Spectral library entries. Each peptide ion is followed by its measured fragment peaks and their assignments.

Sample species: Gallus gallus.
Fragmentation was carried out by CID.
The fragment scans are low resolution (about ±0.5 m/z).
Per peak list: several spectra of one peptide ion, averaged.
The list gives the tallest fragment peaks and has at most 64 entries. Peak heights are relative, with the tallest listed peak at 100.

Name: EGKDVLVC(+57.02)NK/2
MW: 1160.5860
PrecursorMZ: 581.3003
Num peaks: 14
412.20 2 b4-H2O
421.20 3 y3
488.50 2
511.30 2 b5-H2O
517.00 3 y9++
520.30 2 y4
563.70 3
572.50 100 precursor-H2O++
573.40 3
624.30 1 b6-H2O
633.40 3 y5
723.40 2 b7-H2O
732.40 2
847.40 2 y7
Estimated probability: 99%

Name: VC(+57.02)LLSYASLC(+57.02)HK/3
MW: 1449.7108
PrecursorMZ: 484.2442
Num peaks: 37
223.10 1
226.10 1
232.10 1
243.10 7
260.10 11 b2
261.10 1
282.20 1
322.80 2
358.40 2 y6++
373.20 3 b3
439.70 1
440.00 2
444.30 3 y3
451.50 3 y11+++
472.70 2
474.50 1
530.90 1
540.00 22 y9++
540.90 2
557.40 2
587.60 5
596.60 100 y10++
597.50 13
598.00 2
598.80 1
644.30 6 y5
645.40 2 y5 iso1
667.60 2
668.40 1
676.60 41 y11++
677.50 8
715.40 4 y6
716.40 1 y6 iso1
736.30 2
878.50 1
965.40 3 y8
966.50 1 y8 iso1
Estimated probability: 99%

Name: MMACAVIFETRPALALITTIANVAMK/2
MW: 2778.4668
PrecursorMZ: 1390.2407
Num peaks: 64
562.30 11 y5
633.40 20 y6
746.40 12 y7
803.40 11 b15++
847.40 11 y8
859.70 12
892.70 12 y17++
916.40 10 b17++
948.50 26 y9
949.50 11 y9 iso1
999.60 16
1030.80 10 y19++
1061.50 14 y10
1087.30 11 y20++
1112.60 11
1174.60 11 y11
1178.70 11
1216.30 32 b23++
1225.60 10 a11
1243.40 10
1245.60 13 y12
1251.40 27
1252.40 26
1253.50 100 b11
1254.50 47 b11 iso1
1255.50 16
1259.40 10 y24++
1359.00 13
1359.90 11
1368.10 20
1372.70 20
1373.70 12
1526.70 56 y15
1527.70 31 y15 iso1
1528.80 10
1534.60 26 b14
1535.70 14 b14 iso1
1605.70 28 b15
1606.70 17 b15 iso1
1683.00 12 y16
1683.90 9 y16 iso1
1716.70 10
1717.90 12
1718.80 37 b16
1719.80 25 b16 iso1
1720.80 11
1782.90 10
1784.00 45 y17
1785.00 28 y17 iso1
1786.00 11
1803.90 12 a17
1805.00 10
1829.80 15
1831.00 20
1831.90 67 b17
1832.90 50 b17 iso1
1833.90 20
1896.00 10 y18-NH3
1913.00 15 y18
1914.10 14 y18 iso1
1915.00 10
1932.20 10
1933.00 23 b18
1934.00 17 b18 iso1
Estimated probability: 99%

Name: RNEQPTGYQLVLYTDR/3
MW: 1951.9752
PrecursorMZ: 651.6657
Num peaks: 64
290.20 6 y2
391.30 15 y3
473.80 4 b8++
504.30 2
523.70 2
528.40 7 b4
529.40 3
536.30 8 y4-H2O
537.80 10 b9++
538.40 3
551.40 2
554.30 57 y4
555.40 10 y4 iso1
568.40 3
569.50 3
570.40 2
580.10 3
585.70 8
586.40 2
587.40 2
594.50 39 b10++
595.40 2
621.30 2
626.70 3
627.40 2
629.90 5
631.40 2
633.40 3
635.20 48
636.00 12
637.20 3
639.90 5
640.50 2
642.30 4
643.10 3
643.80 9 b11++
667.40 24 y5
668.40 6 y5 iso1
683.10 2
686.50 2
691.70 19 b12-H2O++
692.50 5
700.50 100 b12++
701.50 5
713.60 3 y12++
748.50 2
759.50 2
766.50 17 y6
767.50 5 y6 iso1
773.10 5
774.00 2
782.10 32 b13++
782.90 4
785.50 2
791.70 5
823.70 4
824.40 2
832.60 23 b14++
833.60 2
855.80 2
879.50 5 y7
880.60 2 y7 iso1
889.80 3
1074.50 2 b9
Estimated probability: 99%

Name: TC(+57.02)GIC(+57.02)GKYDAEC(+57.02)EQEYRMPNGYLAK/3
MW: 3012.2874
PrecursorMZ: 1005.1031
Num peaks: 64
607.10 15 y10++
735.60 14 y12++
762.40 16 y7
840.90 9
861.70 27 y21+++
880.10 35 y14++
881.10 12
893.50 12 y8
918.10 18
918.50 86 y23+++
969.00 14
969.80 10
971.20 16
972.10 32
975.10 29
975.80 17
980.10 100 y16++
981.10 46
987.70 17
988.20 10
990.70 38
991.30 25
993.80 13
1037.60 22 y17++ or b9-H2O
1038.70 10
1055.30 25
1056.40 13
1061.20 18 b17++
1062.10 9
1119.20 78 y18++
1120.20 38
1126.60 31 b10 or b18++
1127.50 21
1128.10 9
1183.30 21 y19++
1184.20 14
1211.80 89 y20++
1212.70 53
1213.60 11
1232.10 11 b20++
1233.10 9
1255.30 10
1260.80 16 b21++
1261.60 16
1282.90 34
1283.70 36
1284.70 22
1291.80 95 y21++
1292.70 68
1293.60 13
1334.10 11
1342.10 29 b22++
1342.70 29
1343.60 11
1348.20 10 y22++
1376.70 58 y23++
1377.70 37
1398.70 31 b23++
1399.60 26
1434.20 33 b24++
1434.80 31
1435.70 11
1443.20 15
1444.30 12
Estimated probability: 99%